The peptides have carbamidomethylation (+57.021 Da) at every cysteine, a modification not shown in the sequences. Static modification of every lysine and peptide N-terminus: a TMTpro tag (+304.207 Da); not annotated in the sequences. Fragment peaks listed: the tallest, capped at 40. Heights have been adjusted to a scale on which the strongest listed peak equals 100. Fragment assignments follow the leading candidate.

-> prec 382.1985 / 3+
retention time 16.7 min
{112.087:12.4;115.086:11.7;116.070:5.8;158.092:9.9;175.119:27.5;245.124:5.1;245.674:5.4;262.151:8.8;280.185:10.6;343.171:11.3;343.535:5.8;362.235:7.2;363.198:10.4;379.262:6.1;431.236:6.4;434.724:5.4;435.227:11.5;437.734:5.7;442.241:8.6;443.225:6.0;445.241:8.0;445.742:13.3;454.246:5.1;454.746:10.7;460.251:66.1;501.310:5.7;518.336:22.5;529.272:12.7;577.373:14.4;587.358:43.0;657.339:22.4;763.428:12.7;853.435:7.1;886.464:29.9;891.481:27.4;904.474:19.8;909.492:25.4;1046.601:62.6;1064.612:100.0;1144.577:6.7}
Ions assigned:
mz,ion
175.119,y1 +R
262.151,y2 +S
363.198,y3 +T
460.251,y4 +P
362.235,b1 +G
518.336,b2 +R
343.171,b3(2+) +S(ph)
158.092,y1-17
245.124,y2-17
442.241,y4-18
443.225,y4-17
529.272,y5-98
501.310,b2-17
587.358,b3-98
657.339,a3
1144.577,p
112.087,imm. R-17
Likeliest peptide: GRS(ph)PTSR
P(correct): 0.99
Modifications: phosphorylation on S3
Intensity explained: 41%
Cleavages seen: 6 of 6
Organism: Rattus norvegicus
Neutral mass: 1143.574 Da
Order not shown by the fragments: none

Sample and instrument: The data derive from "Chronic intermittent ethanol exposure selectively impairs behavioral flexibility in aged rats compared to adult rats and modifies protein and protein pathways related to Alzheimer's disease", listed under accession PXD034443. This sample is of Rattus norvegicus origin. The protease used was trypsin. Instrument used: Q Exactive HF.